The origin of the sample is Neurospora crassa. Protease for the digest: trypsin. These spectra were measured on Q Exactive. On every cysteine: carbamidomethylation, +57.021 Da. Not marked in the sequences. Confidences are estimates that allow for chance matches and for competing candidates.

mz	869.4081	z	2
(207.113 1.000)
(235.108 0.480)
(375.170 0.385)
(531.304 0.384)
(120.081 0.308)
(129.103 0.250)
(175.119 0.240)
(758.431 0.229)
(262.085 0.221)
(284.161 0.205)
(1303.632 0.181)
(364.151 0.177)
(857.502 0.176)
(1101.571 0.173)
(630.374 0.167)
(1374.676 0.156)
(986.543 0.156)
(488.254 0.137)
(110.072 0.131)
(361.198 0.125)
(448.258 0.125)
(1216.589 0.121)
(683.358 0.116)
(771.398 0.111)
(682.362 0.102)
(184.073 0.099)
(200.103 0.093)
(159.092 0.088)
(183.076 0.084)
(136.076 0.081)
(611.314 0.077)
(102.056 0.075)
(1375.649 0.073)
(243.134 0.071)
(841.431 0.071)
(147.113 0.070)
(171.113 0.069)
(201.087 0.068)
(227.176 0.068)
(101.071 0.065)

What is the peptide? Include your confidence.
SFEASDDEVQVGLWR (0.99)

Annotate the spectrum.
101.071 immonium Q, 102.056 immonium E, 120.081 immonium F, 159.092 immonium W, 171.113 int(GL), 175.119 y1, 183.076 int(EA-H2O), 201.087 int(EA), 207.113 a2, 235.108 b2, 361.198 y2, 364.151 b3, 531.304 y4, 630.374 y5, 758.431 y6, 857.502 y7, 986.543 y8, 1101.571 y9, 1216.589 y10, 1303.632 y11, 1374.676 y12

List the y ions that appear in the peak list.
y1, y2, y4, y5, y6, y7, y8, y9, y10, y11 and y12.

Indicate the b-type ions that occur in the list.
b2 and b3.